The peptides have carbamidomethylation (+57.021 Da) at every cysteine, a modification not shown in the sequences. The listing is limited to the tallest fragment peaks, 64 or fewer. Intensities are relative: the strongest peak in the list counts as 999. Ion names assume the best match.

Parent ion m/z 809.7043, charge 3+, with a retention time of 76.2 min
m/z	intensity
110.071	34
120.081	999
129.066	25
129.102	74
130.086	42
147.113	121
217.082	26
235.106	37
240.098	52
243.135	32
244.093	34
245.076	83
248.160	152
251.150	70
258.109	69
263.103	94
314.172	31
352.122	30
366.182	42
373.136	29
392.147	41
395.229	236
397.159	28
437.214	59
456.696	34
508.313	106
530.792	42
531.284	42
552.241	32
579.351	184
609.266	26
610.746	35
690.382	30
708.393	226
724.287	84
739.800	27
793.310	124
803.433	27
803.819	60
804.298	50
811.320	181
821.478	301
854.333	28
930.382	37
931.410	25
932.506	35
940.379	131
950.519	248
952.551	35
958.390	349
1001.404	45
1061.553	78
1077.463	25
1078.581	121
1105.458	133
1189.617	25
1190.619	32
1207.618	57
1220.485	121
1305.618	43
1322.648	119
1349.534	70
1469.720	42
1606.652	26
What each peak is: 120.081 (F immonium), 958.390 (b9), 821.478 (y7), 950.519 (y8), 395.229 (y3), 708.393 (y6), 579.351 (y5), 811.320 (b8), 248.160 (y2), 1105.458 (b10), 940.379 (b9-H2O), 793.310 (b8-H2O), 1220.485 (b11), 147.113 (y1), 1078.581 (y9), 1322.648 (y11), 508.313 (y4), 263.103 (int FD), 724.287 (b7), 245.076 (int DE), 1061.553 (y9-NH3), 129.102 (y1-H2O), 251.150 (b2), 1349.534 (b12), 258.109 (int EQ), 803.819 (b14(2+)), 437.214 (b4), 1207.618 (y10), 240.098 (int EQ-H2O), 1305.618 (y11-NH3), 1469.720 (y12), 366.182 (b3), 130.086 (y1-NH3), 531.284 (y9-NH3(2+)), 530.792 (y9-H2O(2+)), 392.147 (int FDE), 235.106 (int SF), 610.746 (b11(2+)), 932.506 (y8-H2O), 110.071 (H immonium), 244.093 (int AN(+0.98)G), 1190.619 (y10-H2O 13C), 552.241 (b5), 243.135 (int EL), 314.172 (int LEA), 690.382 (y6-H2O), 373.136 (int DEQ), 397.159 (b8-H2O(2+)), 217.082 (int DE-CO), 609.266 (b6), 1189.617 (y10-H2O), 1077.463 (a10)
Ranked matches: {"LHDAN(+0.98)GDSFFDEQELEALFTK": "very high, 98%"}
Mods: deamidation on N5 | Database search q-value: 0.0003

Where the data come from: The sample was obtained from Scophthalmus maximus. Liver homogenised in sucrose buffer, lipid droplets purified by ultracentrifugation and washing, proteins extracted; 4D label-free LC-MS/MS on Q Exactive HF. Conditions of this sample: material: liver lipid droplets; time: 48 hours post-injection; treatment: PBS injection (control). Enzyme: trypsin. The measurements used Q Exactive HF as the mass spectrometer and HCD for fragmentation.